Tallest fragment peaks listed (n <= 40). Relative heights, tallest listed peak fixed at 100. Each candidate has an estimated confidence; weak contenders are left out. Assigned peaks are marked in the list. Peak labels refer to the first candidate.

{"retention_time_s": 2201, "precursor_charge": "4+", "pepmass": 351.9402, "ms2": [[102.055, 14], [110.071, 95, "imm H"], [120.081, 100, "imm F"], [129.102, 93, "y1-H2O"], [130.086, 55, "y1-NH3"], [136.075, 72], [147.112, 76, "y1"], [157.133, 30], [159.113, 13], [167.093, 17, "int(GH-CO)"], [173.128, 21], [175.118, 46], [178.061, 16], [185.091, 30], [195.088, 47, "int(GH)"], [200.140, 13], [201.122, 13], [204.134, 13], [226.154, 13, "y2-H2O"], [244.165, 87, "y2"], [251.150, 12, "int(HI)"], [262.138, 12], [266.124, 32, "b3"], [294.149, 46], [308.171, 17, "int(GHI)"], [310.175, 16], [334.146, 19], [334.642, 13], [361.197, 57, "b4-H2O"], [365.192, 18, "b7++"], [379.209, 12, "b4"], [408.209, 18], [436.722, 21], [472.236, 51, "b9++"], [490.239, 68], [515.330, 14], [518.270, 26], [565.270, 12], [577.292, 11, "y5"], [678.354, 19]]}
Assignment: AGHIVNHVDFAPK
ID confidence: secure
PTMs: none; Chemical formula: C64H97N19O17; Calculated monoisotopic mass: 1403.7310 Da; Share of listed intensity explained: 58%; Bonds covered: 7 of 12; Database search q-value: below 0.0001; From protein: SLC17A5 (MEDL_4933, A0A8S3Q2N4); Residues whose order the peaks leave open: A1-H3, V5-H7, F10-A11

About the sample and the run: The analysed material came from Mytilus edulis. The sample: material: digestive gland mitochondria; extract: phosphoprotein enrichment; treatment: normoxic control. Proteins were cut into peptides with trypsin. Note that the instrument was Q Exactive.